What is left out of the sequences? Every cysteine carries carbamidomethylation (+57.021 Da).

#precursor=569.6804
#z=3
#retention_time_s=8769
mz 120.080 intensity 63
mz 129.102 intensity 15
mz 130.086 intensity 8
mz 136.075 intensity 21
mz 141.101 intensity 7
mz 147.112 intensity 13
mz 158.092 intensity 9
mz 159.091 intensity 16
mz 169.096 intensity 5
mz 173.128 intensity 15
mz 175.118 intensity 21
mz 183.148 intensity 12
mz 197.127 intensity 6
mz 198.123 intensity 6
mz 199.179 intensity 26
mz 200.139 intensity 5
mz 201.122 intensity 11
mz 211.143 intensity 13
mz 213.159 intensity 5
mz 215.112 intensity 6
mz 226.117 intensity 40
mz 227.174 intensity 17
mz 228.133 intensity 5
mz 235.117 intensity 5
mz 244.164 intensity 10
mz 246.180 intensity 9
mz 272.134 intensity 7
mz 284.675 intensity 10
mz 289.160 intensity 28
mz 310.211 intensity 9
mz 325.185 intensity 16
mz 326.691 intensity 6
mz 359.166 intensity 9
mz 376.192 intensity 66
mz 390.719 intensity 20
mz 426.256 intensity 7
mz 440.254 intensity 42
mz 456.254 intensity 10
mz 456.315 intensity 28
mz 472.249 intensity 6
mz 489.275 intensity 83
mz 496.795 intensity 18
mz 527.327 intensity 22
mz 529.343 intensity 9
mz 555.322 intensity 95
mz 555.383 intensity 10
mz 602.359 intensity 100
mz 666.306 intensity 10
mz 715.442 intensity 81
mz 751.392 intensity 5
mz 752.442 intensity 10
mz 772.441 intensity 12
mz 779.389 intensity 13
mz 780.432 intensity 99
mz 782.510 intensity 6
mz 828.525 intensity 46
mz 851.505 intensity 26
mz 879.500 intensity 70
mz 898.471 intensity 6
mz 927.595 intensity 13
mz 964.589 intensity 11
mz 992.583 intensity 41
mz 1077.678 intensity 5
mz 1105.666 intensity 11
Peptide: RLEGVPQVLILLSGGR 99%
Mods: none
Precursor mass error: -0.5 ppm
Explained intensity: 78%
Bonds covered: 11 of 15
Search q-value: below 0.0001
Identified fragments: 602.359: y6+; 780.432: b7+; 555.322: b5+; 489.275: y5+; 715.442: y7+; 879.500: b8+; 376.192: y4+; 828.525: y8+; 440.254: b8++; 992.583: b9+; 226.117: internal PQ; 289.160: y3+; 851.505: a8+; 199.179: internal LI-CO; 527.327: a5+; 175.118: y1+; 390.719: b7++; 496.795: b9++; 227.174: internal LI; 325.185: internal VPQ; 173.128: internal LS-CO; 927.595: y9+; 201.122: internal LS; 964.589: a9+; 1105.666: b10+; 752.442: a7+; 456.254: b4+; 359.166: y4-NH3+; 158.092: y1-NH3+; 272.134: y3-NH3+; 326.691: b6++; 198.123: internal PQ-CO; 215.112: y2-NH3+; 472.249: y5-NH3+; 197.127: internal VP; 200.139: internal QV-CO; 213.159: internal VL; 1077.678: a10+; 228.133: internal QV

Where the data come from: The biological material was derived from Sparus aurata. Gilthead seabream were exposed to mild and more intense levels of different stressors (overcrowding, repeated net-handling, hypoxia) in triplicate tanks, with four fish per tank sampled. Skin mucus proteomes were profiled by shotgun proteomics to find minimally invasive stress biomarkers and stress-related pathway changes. The sample: material: skin mucus; treatment: hypoxia. The proteins had been digested by trypsin. Tandem mass spectra were obtained on Q Exactive.